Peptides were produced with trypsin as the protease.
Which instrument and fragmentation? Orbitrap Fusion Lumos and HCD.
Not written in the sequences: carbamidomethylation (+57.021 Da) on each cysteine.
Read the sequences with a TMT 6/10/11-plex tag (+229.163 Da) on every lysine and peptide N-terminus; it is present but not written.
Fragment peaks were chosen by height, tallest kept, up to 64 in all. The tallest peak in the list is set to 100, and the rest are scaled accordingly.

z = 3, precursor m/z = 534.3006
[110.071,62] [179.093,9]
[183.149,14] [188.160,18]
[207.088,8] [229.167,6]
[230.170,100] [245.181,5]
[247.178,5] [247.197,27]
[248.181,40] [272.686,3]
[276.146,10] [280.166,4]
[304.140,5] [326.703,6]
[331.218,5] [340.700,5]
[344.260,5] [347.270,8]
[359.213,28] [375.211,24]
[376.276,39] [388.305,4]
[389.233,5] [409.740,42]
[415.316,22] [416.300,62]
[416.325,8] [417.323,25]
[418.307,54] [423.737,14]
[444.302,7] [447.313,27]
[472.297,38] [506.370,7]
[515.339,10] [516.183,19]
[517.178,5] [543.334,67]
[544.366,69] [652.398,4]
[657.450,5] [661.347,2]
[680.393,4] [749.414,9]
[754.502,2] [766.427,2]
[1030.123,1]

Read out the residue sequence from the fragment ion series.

Neutral precursor mass: 1599.880 Da, from m/z 534.3006 at charge 3+.

y ladder, read from the C-terminal end, beginning with water plus a proton (19.018):
y1 376.276: +357.258 = K(+229.16)
y2 447.313: +71.037 = A
y3 544.366: +97.053 = P
y4 657.450: +113.084 = L/I
y5 754.502: +97.052 = P
Step from the final y ion to the whole peptide (MH+): 846.39 = a stretch of undetermined residues

b series from the N-terminal end, starting value H+ (1.007):
b1 359.213: +358.206 = E with the terminal +229.16
b2 472.297: +113.084 = L/I
b3 543.334: +71.037 = A
b4 680.393: +137.059 = H

b 680.393 plus y 754.502 differs from the neutral mass plus two protons by 167.00 = S(+79.97)

Assigned peptide ELAHS(ph)PLPAK, theoretical mass 1599.879 Da. The mass differences alone cannot distinguish L from I.

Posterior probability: 99%
Labelled peaks: imm H (110.071), cleaved tag (230.170), y3²⁺ (272.686), a1 (331.218), b4²⁺ (340.700), b1 (359.213), b5-H3PO4²⁺ (375.211), y1 (376.276), b6-H3PO4²⁺ (423.737), a2 (444.302), y2 (447.313), b2 (472.297), a3 (515.339), b3 (543.334), y3 (544.366), a4 (652.398), y4 (657.450), b4 (680.393), b5-H3PO4 (749.414), y5 (754.502)